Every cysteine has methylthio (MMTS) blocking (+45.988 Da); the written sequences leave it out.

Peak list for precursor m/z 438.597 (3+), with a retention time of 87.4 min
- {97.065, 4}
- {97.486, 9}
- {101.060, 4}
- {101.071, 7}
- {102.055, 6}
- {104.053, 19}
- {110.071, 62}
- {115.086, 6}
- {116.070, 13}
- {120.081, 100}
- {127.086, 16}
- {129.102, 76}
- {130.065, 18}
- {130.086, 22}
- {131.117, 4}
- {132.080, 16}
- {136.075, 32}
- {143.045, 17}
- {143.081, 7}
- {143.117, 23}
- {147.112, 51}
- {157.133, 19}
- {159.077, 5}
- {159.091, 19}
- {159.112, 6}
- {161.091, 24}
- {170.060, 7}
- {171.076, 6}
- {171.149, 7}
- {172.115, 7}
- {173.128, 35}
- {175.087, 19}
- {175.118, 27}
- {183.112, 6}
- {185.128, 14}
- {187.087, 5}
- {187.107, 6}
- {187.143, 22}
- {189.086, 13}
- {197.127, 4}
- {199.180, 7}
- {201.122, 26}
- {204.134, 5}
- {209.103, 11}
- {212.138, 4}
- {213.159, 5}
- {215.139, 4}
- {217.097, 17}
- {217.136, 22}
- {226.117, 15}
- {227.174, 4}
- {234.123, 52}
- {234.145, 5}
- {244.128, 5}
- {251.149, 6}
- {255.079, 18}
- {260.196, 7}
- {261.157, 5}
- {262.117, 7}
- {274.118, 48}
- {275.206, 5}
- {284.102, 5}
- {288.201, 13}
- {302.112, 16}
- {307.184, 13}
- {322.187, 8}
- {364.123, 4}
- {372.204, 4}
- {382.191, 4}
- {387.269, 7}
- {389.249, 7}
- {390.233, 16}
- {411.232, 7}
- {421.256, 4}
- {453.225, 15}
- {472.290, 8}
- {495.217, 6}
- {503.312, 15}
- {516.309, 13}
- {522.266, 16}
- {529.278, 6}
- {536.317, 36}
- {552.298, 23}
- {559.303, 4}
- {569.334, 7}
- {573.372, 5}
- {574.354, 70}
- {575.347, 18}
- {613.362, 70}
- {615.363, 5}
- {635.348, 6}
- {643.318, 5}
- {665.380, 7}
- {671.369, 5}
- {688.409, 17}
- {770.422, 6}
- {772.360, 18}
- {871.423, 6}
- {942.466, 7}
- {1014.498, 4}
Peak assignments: 104.053 immonium M, 110.071 immonium H, 120.081 immonium F, 129.102 y1-H2O, 130.086 y1-NH3, 147.112 y1, 217.136 a2, 275.206 y2, 322.187 internal-IHA, 382.191 b3, 389.249 y3, 421.256 internal-IHAV, 453.225 b4, 536.317 y4, 552.298 b5, 665.380 b6
Leading candidate: MIHAVLIFNKK
Confidence: 99%
PTMs: none
Molecular formula: C62H104N16O13S
Cleavages seen: 8 of 10
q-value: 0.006
Order taken from the database: M1-H3

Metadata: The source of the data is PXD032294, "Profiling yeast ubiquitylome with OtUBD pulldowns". Sample from Saccharomyces cerevisiae. Proteins were cut into peptides with trypsin. Instrument of acquisition: Q Exactive.